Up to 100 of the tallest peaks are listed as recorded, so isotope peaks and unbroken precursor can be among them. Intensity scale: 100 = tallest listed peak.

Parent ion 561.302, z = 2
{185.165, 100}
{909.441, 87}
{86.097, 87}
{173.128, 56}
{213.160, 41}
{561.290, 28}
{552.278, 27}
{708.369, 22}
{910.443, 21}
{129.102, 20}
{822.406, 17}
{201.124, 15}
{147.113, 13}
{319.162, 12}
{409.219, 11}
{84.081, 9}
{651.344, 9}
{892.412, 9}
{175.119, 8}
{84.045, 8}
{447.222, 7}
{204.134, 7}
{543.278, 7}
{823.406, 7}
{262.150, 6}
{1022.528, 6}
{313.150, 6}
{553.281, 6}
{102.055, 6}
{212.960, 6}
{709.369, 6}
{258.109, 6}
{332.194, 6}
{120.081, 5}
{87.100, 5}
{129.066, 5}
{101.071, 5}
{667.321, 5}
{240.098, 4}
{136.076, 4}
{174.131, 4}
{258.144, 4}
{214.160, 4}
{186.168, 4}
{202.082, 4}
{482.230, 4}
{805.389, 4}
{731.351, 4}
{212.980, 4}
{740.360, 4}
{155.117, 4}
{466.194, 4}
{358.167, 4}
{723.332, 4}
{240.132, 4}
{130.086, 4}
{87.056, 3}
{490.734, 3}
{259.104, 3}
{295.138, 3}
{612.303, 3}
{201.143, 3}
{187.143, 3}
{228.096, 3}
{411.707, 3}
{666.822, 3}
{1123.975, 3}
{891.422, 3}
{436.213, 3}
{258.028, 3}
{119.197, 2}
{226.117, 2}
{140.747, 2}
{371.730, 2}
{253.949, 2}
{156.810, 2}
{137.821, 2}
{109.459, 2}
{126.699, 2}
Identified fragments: y(1) +R (175.12), y(2) +S (262.15), y(3) +F (409.22), y(4) +E(me) (552.28), y(5) +V (651.34), y(6) +G (708.37), y(7) +N (822.41), y(7)^2 (411.71), y(8) +S (909.44), y(9) +L (1022.53), b(2) +VL (213.16), y(7)-17 (805.39), y(8)-18 (891.42), y(8)-17 (892.41), a(2) (185.17), int LS-28 (173.13), int LS (201.12), int SN (202.08), int SNG (259.10), int GVE(me)F (447.22), L/I immonium (86.10), N immonium (87.06), F immonium (120.08), L/I immonium+i (87.10), int LS-28+i (174.13), a(2)+i (186.17), y(4)+i (553.28), y(6)+i (709.37), y(7)+i (823.41), y(8)+i (910.44)
Peptide: VLSNGVE(me)FSR
Conf.: 0.90
PTMs: methylation on E7
Formula: C49H80N14O16
Bond coverage: 9 of 9
Taxon: Bos taurus
Order taken from the database: none

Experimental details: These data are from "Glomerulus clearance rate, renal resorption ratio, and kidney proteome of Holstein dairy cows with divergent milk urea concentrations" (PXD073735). Sample origin: Bos taurus. Recorded for this sample: strain: German Holstein; material: kidney cortex and medulla; medium: total mixed ration, 15% crude protein. Proteolysis: trypsin. Spectrometer: Q Exactive HF.